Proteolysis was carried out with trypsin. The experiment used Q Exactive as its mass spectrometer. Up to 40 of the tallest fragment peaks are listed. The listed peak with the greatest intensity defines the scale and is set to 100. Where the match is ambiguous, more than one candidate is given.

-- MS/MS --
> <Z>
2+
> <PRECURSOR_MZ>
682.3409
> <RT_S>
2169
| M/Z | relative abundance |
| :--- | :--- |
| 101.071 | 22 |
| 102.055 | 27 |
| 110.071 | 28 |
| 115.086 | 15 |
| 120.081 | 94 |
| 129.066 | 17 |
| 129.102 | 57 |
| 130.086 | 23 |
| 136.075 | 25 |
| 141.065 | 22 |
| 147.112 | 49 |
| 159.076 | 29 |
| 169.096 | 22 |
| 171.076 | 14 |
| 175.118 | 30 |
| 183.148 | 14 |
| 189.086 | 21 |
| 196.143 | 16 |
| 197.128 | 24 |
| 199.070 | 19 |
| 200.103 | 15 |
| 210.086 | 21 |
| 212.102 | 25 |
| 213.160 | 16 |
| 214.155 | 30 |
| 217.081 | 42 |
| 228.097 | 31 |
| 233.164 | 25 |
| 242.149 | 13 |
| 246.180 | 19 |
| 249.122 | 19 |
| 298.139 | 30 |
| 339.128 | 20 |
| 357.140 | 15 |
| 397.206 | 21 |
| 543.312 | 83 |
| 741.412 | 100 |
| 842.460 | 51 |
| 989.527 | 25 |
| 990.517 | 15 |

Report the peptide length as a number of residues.
It has 13 residues.

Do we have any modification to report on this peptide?
No reportable modification.

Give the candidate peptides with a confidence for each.
GTSEFTPTPAEVK
How sure: 99%

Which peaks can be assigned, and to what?
102.055 imm(E), 120.081 imm(F), 129.102 y1-H2O, 130.086 y1-NH3, 141.065 b2-H2O, 147.112 y1, 159.076 b2, 169.096 internal PA, 171.076 internal TS-H2O, 189.086 internal TS, 199.070 internal SE-H2O, 217.081 internal SE, 228.097 b3-H2O, 246.180 y2, 249.122 internal FT, 298.139 internal PAE, 357.140 b4-H2O, 397.206 internal TPTP, 543.312 y5, 741.412 y7, 842.460 y8, 989.527 y9

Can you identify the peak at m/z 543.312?
The annotation at m/z 543.312 is y5, which stands for the last 5 residues (PAEVK), charge 1+.

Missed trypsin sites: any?
Missed cleavages: none.

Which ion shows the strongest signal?
You are looking at y7 at m/z 741.412, which corresponds to the last 7 residues (PTPAEVK), charge 1+.

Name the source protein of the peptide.
Uncharacterized protein (PANT1444_LOCUS8429, A0A7S0EI70), residues 270 to 282; the same sequence is also encoded elsewhere (other genes: 1).